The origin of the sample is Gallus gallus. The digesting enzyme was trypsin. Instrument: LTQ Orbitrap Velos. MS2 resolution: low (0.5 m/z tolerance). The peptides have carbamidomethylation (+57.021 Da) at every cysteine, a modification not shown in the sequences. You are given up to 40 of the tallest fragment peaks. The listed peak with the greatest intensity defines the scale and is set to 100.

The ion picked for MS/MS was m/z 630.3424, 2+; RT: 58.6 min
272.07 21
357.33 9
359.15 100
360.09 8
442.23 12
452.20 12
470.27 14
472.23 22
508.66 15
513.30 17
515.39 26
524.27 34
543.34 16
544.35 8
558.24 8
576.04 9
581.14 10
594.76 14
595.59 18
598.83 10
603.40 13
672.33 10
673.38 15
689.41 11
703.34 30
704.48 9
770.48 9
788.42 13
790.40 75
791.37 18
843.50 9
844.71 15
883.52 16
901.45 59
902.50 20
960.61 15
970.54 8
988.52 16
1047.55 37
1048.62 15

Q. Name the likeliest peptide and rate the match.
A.
1) VLSGLSCAISPR | 99%

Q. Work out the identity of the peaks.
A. 272.07 -> y2 | 357.33 -> b4 | 359.15 -> y3 | 360.09 -> y3 isotope | 442.23 -> a5 | 452.20 -> b5-H2O or y8^2+ | 470.27 -> b5 | 472.23 -> y4 | 524.27 -> y10^2+ | 543.34 -> y5 | 689.41 -> a7 | 703.34 -> y6 | 704.48 -> y6 isotope | 770.48 -> b8-H2O | 788.42 -> b8 | 790.40 -> y7 | 791.37 -> y7 isotope | 883.52 -> b9-H2O | 901.45 -> b9 | 902.50 -> b9 isotope | 970.54 -> b10-H2O | 988.52 -> b10 | 1047.55 -> y10 | 1048.62 -> y10 isotope

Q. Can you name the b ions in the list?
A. b4, b5, b8, b9 and b10.

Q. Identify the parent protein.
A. BPI fold containing family B member 3 (BPIFB3, A0A8V0YRQ0), residues 124 to 135; it is shared, with other genes numbering 1.

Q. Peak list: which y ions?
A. y2, y3, y4, y5, y6, y7 and y10.

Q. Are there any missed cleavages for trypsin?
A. There are none.